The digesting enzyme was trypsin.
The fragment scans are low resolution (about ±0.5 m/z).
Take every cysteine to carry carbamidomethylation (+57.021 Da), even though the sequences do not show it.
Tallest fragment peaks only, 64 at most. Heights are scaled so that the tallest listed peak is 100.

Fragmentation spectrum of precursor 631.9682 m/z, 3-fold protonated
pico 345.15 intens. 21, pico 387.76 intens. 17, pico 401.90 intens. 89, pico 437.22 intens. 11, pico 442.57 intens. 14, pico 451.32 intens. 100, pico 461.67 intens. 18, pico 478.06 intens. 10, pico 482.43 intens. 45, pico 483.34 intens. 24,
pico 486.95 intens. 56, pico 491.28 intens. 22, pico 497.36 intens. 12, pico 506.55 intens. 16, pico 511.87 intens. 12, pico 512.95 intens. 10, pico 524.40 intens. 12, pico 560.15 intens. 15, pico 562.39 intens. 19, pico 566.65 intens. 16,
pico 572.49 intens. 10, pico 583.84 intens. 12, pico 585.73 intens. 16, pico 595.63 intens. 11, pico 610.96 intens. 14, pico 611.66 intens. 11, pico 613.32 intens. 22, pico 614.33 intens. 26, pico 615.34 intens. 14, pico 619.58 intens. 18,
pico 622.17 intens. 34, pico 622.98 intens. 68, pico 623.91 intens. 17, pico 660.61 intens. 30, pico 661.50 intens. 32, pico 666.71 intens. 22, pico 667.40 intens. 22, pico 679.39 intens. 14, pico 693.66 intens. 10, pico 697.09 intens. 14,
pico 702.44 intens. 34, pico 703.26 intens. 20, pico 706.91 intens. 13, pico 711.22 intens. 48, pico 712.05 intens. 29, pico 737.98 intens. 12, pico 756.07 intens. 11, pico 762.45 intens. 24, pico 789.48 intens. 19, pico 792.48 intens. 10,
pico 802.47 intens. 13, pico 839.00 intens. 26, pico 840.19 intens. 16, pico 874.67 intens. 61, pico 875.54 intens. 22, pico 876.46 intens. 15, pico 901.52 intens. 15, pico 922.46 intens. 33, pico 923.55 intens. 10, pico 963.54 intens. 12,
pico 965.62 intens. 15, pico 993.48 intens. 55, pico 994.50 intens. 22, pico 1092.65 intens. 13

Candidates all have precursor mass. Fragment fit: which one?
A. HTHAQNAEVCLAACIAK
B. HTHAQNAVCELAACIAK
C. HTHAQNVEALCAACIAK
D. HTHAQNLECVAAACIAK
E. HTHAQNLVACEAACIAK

HTHAQNLVACEAACIAK, listed as E. Matched b and y ions: 8 for A, 9 for B, 8 for C, 14 for D and 20 for E.

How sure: 0.99
Fragment assignments:
- y4, 491.28
- y5, 562.39
- y7, 762.45
- y8, 922.46
- y8++, 461.67
- y9, 993.48
- y9++, 497.36
- y10, 1092.65
- y12++, 660.61
- b6++, 345.15
- b7, 802.47
- b7++, 401.90
- b8, 901.52
- b8++, 451.32
- b9++, 486.95
- b13++, 702.44
- b15++, 839.00
- b16++, 874.67
- y8 13C, 923.55
- y9 13C, 994.50